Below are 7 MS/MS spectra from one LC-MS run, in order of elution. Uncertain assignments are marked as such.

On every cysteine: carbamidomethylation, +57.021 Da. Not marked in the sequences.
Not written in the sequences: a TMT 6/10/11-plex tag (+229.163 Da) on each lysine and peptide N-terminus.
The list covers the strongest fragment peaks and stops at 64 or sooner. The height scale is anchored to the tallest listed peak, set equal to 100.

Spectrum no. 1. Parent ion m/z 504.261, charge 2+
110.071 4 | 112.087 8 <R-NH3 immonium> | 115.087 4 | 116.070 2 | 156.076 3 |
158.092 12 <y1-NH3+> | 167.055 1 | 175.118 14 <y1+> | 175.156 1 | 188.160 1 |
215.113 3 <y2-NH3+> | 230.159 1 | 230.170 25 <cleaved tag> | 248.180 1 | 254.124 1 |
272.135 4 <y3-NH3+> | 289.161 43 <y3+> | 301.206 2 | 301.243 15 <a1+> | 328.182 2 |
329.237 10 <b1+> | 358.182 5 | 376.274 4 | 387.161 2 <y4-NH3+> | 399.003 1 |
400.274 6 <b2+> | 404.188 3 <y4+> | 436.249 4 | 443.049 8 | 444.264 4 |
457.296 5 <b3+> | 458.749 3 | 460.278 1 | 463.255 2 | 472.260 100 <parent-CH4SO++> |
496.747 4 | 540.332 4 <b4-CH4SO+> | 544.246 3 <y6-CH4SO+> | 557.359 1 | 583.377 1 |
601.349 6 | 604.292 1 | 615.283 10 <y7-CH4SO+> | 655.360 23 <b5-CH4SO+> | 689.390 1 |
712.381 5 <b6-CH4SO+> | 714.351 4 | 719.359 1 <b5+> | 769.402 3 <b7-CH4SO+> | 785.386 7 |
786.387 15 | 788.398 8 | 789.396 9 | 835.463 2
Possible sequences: {"VAGM[+15.9949]DGGR": 0.85}

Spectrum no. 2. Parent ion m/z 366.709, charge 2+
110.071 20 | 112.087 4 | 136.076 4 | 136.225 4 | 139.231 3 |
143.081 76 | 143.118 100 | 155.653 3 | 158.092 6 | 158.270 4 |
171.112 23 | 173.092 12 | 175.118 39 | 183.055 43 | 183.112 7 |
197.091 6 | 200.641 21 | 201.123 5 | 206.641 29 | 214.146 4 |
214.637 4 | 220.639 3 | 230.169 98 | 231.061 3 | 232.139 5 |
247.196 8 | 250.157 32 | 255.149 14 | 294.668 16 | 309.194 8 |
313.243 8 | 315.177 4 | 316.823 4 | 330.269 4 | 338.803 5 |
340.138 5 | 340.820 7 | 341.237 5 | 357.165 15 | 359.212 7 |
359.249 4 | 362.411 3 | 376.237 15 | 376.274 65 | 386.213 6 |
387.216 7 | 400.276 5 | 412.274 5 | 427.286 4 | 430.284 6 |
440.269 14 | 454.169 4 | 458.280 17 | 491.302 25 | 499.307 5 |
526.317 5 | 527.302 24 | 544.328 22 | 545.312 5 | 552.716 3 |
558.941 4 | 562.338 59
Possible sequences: unidentified

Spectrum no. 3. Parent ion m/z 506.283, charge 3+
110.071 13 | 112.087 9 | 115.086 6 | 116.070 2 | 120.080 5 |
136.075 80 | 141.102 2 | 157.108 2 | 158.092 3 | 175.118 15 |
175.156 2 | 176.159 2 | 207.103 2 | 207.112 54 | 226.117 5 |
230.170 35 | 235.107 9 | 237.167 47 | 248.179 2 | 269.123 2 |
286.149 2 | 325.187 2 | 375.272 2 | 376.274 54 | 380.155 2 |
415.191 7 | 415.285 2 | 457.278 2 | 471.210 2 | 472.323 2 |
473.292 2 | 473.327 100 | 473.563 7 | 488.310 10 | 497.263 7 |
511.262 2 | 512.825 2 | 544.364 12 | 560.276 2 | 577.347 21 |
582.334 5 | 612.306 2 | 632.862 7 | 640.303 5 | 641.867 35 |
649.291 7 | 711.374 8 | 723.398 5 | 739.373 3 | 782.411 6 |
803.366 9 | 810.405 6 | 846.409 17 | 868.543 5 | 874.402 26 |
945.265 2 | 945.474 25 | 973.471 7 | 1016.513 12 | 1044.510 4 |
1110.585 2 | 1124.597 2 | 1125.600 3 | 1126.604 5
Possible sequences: unassigned

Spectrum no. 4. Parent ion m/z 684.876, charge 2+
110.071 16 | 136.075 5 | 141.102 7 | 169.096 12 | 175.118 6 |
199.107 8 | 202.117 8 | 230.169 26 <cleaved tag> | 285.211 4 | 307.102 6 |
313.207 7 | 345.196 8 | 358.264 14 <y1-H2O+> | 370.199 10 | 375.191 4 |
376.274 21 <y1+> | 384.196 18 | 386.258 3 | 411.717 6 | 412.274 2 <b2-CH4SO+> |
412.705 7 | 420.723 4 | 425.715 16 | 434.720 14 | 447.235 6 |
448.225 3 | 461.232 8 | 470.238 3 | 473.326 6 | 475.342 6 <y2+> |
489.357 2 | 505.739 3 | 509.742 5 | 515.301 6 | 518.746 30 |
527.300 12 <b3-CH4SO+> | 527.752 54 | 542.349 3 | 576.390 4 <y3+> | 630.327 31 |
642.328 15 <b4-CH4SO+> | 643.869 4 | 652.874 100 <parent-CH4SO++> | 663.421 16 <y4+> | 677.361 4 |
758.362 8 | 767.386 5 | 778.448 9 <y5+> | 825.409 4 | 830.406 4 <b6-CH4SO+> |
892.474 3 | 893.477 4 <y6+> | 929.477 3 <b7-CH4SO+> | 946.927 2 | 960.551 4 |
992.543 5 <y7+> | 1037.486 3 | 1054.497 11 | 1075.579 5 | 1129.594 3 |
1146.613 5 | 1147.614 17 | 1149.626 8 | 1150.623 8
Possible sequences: {"M[+15.9949]VDDSTVK": 0.90}

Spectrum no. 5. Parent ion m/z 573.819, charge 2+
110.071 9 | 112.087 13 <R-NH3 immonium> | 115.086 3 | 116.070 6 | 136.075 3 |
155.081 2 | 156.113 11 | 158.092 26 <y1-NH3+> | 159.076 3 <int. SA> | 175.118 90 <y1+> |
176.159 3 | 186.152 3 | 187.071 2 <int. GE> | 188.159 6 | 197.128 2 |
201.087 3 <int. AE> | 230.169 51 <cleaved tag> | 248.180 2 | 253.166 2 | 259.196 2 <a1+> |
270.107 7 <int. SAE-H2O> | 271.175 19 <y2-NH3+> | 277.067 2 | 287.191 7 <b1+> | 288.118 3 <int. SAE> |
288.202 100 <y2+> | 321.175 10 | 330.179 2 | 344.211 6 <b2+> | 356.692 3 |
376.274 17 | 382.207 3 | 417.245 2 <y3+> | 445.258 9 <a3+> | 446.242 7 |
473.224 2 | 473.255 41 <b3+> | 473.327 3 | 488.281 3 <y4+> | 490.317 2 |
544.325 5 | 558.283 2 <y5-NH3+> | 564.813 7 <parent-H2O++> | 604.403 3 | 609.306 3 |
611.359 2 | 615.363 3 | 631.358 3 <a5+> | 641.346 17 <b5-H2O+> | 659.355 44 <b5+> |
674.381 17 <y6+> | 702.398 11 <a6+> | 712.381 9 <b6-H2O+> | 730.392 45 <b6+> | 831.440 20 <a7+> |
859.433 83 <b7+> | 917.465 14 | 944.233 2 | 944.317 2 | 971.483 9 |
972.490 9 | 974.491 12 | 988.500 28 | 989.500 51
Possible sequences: {"GGEVSAELR": 0.95}

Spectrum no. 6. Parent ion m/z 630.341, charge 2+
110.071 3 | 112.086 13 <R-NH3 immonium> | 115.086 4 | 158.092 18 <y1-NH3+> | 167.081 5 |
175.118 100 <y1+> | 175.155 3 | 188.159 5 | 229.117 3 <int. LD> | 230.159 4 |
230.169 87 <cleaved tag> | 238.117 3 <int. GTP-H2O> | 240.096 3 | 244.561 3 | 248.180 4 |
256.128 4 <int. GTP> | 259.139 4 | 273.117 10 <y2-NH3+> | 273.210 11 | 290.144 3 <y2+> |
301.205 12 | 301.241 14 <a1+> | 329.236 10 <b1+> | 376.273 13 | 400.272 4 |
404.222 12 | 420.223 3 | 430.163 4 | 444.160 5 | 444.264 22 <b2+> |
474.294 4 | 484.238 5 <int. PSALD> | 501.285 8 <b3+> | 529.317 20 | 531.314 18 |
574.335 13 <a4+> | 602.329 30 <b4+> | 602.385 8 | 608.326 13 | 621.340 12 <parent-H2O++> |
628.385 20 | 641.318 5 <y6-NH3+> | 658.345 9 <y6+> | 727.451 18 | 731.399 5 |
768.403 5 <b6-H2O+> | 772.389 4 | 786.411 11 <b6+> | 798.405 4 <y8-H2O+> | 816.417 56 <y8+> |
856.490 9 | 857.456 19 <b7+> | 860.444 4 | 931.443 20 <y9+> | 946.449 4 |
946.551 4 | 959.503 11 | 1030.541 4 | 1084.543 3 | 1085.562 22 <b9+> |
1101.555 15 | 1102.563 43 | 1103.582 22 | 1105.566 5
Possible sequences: {"VDGTPSALDR": 0.85}

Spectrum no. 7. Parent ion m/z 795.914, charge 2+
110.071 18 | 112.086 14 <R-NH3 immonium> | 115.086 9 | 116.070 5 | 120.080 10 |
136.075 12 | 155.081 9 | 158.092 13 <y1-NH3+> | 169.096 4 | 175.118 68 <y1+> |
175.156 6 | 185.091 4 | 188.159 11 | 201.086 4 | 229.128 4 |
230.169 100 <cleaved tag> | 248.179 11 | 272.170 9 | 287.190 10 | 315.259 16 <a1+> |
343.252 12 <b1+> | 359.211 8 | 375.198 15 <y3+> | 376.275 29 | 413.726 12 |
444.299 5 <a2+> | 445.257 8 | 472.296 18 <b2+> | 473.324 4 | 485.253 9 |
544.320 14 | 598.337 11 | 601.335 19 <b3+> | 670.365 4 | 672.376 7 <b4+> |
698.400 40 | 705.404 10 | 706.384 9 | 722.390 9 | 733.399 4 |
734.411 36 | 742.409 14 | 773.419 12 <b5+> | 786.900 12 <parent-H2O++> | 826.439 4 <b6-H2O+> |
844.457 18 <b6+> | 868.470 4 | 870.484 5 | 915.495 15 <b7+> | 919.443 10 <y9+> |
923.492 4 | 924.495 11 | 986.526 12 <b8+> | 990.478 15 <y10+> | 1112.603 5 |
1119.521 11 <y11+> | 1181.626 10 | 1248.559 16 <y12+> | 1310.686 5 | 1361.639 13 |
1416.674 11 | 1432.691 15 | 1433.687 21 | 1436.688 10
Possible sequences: {"LEEATAAATEAER": 0.99}

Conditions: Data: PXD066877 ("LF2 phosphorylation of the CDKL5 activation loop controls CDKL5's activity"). The sample was taken from Chlamydomonas reinhardtii. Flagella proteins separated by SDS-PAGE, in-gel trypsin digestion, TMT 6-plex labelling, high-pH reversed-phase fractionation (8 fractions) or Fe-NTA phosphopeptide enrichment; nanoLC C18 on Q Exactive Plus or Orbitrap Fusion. Proteins were cut into peptides with trypsin. Fragmentation = HCD.